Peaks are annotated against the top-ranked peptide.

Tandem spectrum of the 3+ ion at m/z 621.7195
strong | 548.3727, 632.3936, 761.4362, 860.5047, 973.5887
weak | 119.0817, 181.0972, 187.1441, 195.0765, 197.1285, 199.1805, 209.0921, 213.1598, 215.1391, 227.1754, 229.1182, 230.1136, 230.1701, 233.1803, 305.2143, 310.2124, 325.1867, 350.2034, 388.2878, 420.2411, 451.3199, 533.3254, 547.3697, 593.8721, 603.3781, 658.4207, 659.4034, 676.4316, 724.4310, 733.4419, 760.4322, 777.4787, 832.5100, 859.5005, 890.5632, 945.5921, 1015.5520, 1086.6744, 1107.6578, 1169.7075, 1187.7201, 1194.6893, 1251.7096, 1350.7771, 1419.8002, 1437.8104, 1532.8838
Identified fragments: 187.1441 (internal LT-CO), 197.1285 (internal LT-H2O), 199.1805 (internal LL-CO), 213.1598 (internal IV), 215.1391 (internal LT), 227.1754 (internal LL), 229.1182 (internal VE), 230.1136 (internal TQ), 305.2143 (cleaved tag), 420.2411 (b1), 451.3199 (y1), 533.3254 (b2), 548.3727 (y2), 632.3936 (b3), 658.4207 (y3-H2O), 659.4034 (y3-NH3), 676.4316 (y3), 733.4419 (a4), 761.4362 (b4), 777.4787 (y4), 832.5100 (a5), 860.5047 (b5), 890.5632 (y5), 945.5921 (a6), 973.5887 (b6), 1086.6744 (b7), 1169.7075 (b8-H2O), 1187.7201 (b8)
Putative peptide: (tmtpro)-DIVEVLLTQPK(tmtpro), 0.99
Modified residues: a TMTpro tag on the N-terminus and a TMTpro tag on K11
Precursor error: -0.4 ppm
Share of listed intensity explained: 89%
Protein: Osteoclast-stimulating factor 1 (OSTF1, A0A9F2R1A0)
Observed mass: 1862.137 Da
Order taken from the database: none

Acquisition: Species sampled: Python bivittatus. The sample: material: heart ventricle tissue; mixed: pooled feeding timepoints (TMT multiplex). Proteins were cut into peptides with trypsin. Data acquired on Q Exactive HF-X. The peak lists were processed by MaxQuant, which moves fragments of known charge to their 1+ m/z.